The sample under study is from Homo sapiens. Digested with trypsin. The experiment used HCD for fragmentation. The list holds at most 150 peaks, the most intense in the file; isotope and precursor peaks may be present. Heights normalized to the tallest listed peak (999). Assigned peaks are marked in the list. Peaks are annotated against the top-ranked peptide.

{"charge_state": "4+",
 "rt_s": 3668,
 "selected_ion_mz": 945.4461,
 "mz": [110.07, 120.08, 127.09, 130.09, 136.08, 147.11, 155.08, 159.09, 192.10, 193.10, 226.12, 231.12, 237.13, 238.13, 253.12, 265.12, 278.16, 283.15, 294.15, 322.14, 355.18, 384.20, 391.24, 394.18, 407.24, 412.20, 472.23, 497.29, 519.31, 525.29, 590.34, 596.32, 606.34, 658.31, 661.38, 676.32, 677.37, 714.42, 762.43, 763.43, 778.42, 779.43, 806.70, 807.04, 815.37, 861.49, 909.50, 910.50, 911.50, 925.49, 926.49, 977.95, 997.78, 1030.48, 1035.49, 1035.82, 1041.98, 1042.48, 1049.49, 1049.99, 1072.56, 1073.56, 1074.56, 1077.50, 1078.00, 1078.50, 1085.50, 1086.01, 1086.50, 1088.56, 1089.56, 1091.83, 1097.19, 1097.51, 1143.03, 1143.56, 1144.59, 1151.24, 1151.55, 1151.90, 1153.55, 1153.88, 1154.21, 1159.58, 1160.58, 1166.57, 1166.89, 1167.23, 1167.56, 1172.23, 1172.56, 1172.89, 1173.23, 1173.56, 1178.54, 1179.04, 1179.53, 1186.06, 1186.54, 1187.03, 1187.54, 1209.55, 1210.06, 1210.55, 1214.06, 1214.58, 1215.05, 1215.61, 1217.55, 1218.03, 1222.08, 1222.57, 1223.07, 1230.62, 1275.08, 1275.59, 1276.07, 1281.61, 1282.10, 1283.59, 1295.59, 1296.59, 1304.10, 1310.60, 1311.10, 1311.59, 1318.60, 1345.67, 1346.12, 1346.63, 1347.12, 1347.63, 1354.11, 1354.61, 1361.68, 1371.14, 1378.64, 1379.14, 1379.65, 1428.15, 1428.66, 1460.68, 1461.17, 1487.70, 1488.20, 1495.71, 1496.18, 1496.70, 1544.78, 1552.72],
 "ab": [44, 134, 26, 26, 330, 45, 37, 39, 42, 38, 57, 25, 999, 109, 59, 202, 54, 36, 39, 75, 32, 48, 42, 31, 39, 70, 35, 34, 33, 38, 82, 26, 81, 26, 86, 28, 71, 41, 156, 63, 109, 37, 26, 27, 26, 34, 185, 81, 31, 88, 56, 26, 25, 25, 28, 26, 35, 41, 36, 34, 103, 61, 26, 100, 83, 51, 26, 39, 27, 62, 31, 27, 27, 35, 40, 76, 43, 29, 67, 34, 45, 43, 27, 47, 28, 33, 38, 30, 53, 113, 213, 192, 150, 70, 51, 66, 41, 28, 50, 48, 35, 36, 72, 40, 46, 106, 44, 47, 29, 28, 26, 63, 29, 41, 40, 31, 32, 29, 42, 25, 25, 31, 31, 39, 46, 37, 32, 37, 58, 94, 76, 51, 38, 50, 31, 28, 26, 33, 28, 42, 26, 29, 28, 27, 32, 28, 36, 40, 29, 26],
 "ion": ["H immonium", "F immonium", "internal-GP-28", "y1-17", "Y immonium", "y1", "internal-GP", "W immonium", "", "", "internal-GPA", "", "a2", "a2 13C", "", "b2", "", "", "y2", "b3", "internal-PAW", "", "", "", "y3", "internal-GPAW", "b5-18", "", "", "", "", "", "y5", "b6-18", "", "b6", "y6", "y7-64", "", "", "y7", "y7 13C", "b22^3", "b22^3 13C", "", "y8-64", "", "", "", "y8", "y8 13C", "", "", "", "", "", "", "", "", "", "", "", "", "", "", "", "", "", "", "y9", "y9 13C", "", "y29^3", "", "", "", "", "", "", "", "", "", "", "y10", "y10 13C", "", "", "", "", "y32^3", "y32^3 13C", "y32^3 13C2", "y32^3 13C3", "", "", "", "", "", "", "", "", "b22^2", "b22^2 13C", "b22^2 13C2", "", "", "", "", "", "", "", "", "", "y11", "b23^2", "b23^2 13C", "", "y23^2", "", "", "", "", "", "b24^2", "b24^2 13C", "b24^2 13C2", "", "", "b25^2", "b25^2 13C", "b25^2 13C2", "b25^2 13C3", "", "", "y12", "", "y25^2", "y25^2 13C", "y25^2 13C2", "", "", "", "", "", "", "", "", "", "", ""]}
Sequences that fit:
1) TYGPAWIAYGHSFAVESEHDQAMAAYFTAAQLM(+15.99)K: probable
2) TYGPAWIAYGHSFAVESEHDQAM(+15.99)AAYFTAAQLMK: unlikely
The peaks do not settle the modification site.
Modified residues: oxidation on M33 | Formula: C172H244N42O51S2 | Monoisotopic mass: 3777.7232 Da | Precursor error: +8.5 ppm | Intensity explained: 53% | Cleavages seen: 17 of 33 | From protein: Cell division cycle protein 16 homolog (CDC16, Q13042) | Organism: Homo sapiens